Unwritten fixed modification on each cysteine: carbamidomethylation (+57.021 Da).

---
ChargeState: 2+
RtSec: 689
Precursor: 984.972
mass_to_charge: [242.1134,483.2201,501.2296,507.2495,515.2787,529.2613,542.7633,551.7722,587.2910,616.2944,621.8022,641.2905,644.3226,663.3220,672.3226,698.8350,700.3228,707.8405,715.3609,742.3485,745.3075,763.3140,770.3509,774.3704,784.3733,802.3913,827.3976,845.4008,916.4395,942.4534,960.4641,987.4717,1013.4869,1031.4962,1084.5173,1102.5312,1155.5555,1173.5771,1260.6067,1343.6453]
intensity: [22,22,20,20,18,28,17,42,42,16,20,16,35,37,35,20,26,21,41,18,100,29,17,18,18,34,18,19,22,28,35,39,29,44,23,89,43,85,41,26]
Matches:
- SVKEAEASGTAAASTASTASTA, 90%
PTMs: none
Molecular formula: C78H133N23O36
Calculated mass: 1967.9284 Da
Explained intensity: 62%
Bonds covered: 9 of 21
Observed mass: 1967.929 Da
Residues whose order the peaks leave open: S1-A5, G9-T10, T15-A22
What each peak is: 1102.5312 = b12, 1173.5771 = b13, 1031.4962 = b11, 1155.5555 = b13-H2O, 587.2910 = b13++, 551.7722 = b12++, 1260.6067 = b14, 715.3609 = b7, 644.3226 = b6, 960.4641 = b10, 672.3226 = b15-H2O++, 802.3913 = b8, 1013.4869 = b11-H2O, 942.4534 = b10-H2O, 1343.6453 = b15-H2O, 1084.5173 = b12-H2O, 707.8405 = b16-H2O++, 507.2495 = b11-H2O++, 621.8022 = b14-H2O++, 515.2787 = b5, 784.3733 = b8-H2O, 542.7633 = b12-H2O++

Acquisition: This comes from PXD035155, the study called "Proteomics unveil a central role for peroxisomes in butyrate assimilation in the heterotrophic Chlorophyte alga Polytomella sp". The sample was taken from Polytomella sp. SAG 198.80. Experimental condition: strain: SAG 198.80; material: cells; medium: HBP medium with butyrate (1 gC/L); time: exponential growth phase. Proteins were cut into peptides with trypsin. Instrument of acquisition: Q Exactive HF.